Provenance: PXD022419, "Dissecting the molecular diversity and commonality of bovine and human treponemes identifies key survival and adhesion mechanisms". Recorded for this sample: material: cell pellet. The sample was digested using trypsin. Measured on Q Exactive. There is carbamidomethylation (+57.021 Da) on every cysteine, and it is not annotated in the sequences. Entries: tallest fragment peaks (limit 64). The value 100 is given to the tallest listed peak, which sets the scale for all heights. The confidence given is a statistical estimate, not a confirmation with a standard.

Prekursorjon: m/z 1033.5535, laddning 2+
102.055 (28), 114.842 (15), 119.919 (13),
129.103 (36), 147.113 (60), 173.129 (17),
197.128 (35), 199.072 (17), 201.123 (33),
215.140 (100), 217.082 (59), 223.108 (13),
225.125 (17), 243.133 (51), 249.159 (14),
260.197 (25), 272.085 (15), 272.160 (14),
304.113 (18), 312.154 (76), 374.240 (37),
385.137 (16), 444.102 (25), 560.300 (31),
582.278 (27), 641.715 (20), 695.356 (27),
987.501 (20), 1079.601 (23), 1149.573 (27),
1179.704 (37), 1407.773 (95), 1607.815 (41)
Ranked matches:
#1 ELSESLGTAVSAILLGENIK and a sodium ion in place of a proton (+21.982 Da), position not fixed by the fragments (prob. 0.40)
Precursor neutral mass: 2065.092 Da
Ions assigned:
102.055 (28) (a1), 114.842 (15) (?), 119.919 (13) (?),
129.103 (36) (y1-H2O), 147.113 (60) (y1), 173.129 (17) (internal LS-CO),
197.128 (35) (?), 199.072 (17) (internal SE-H2O), 201.123 (33) (internal LS),
215.140 (100) (a2), 217.082 (59) (internal SE), 223.108 (13) (?),
225.125 (17) (b2-H2O), 243.133 (51) (b2), 249.159 (14) (?),
260.197 (25) (y2), 272.085 (15) (?), 272.160 (14) (internal LGT),
304.113 (18) (internal SES), 312.154 (76) (b3-H2O), 374.240 (37) (y3),
385.137 (16) (?), 444.102 (25) (?), 560.300 (31) (?),
582.278 (27) (y5), 641.715 (20) (?), 695.356 (27) (y6),
987.501 (20) (b10), 1079.601 (23) (y10), 1149.573 (27) (?),
1179.704 (37) (?), 1407.773 (95) (y14), 1607.815 (41) (?)